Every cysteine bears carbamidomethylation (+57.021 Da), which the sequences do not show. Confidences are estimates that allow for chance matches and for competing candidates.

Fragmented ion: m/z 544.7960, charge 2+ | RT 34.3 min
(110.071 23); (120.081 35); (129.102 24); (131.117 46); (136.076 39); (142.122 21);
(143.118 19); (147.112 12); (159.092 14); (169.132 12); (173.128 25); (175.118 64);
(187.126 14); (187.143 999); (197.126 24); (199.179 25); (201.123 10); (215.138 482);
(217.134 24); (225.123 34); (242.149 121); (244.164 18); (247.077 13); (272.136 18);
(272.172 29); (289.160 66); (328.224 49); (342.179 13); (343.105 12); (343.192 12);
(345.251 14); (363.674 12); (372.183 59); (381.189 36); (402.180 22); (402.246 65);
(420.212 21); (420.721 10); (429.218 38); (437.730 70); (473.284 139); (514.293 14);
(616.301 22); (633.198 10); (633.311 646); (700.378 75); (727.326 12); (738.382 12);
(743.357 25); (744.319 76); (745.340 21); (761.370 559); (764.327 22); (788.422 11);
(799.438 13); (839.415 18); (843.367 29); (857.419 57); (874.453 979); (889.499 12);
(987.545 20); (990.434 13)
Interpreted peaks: y1 = 175.118; y2 = 289.160; y3 = 402.246; y4 = 473.284; y5 = 633.311; y6 = 761.370; y6 2+ = 381.189; y7 = 874.453; y7 2+ = 437.730; y8 = 987.545; b2 = 215.138; b3 = 328.224; y2-NH3 = 272.136; y7-NH3 = 857.419; y7-NH3 2+ = 429.218; b2-H2O = 197.126; a2 = 187.143; int(LQ) = 242.149; int(LQC) = 402.180
Proposed peptide: TILQCALNR
Assignment confidence: secure
Modifications: only the fixed ones
Formula: C45H81N15O14S
Calculated mass: 1087.5808 Da
Mass error: -3.1 ppm
Matched intensity: 82%
Bond coverage: 8 of 8
Species: Homo sapiens
Order not shown by the fragments: none

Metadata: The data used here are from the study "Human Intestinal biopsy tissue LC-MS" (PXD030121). The sample analysed here came from Homo sapiens. Sample conditions: material: colon biopsy tissue; clinical group: severe ulcerative colitis; treatment: none (no infliximab history). For digestion, trypsin was used. Mass spectrometer Orbitrap Exploris 480, fragmentation HCD.